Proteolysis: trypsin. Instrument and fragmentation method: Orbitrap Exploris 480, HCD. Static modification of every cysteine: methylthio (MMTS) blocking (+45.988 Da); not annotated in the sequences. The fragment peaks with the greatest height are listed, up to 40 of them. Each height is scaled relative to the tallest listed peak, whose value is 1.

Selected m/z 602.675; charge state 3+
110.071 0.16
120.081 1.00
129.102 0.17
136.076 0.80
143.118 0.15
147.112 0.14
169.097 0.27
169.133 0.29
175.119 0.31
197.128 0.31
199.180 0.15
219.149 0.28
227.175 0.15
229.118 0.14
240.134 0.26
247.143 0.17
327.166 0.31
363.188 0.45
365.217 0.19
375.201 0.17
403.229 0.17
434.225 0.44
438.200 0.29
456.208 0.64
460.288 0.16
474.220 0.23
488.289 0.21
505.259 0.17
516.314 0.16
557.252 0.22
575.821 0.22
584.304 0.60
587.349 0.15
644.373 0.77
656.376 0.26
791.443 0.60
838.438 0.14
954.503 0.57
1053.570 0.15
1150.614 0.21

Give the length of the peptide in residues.
Residue count: 17.

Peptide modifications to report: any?
Nope.

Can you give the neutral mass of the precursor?
(m/z − 1.00728) × 3 = 1805.003 Da.

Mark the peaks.
175.12 is y1; 403.23 is y3; 516.31 is y4; 587.35 is y5; 644.37 is y6; 791.44 is y7; 954.50 is y8; 1053.57 is y9; 1150.61 is y10; 575.82 is y10²⁺; 247.14 is b2; 375.20 is b4; 488.29 is b5; 656.38 is b7; 219.15 is a2; 460.29 is a5; 169.10 is internal-PA; 169.13 is internal-PV-CO; 197.13 is internal-PV; 199.18 is internal-LI-CO; 227.18 is internal-LI; 229.12 is internal-ID; 365.22 is internal-PAPV; 120.08 is F immonium; 136.08 is Y immonium

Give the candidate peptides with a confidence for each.
VFAGIPAPVYFGALIDR
Estimated confidence: very strong

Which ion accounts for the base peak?
Ion F immonium is the peak at m/z 120.081: the immonium ion of phenylalanine.

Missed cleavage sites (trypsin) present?
None.

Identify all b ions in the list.
b2, b4, b5 and b7.

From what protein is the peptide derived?
Solute carrier organic anion transporter family member 1A1 (Slco1a1, P46720), residues 557 to 573.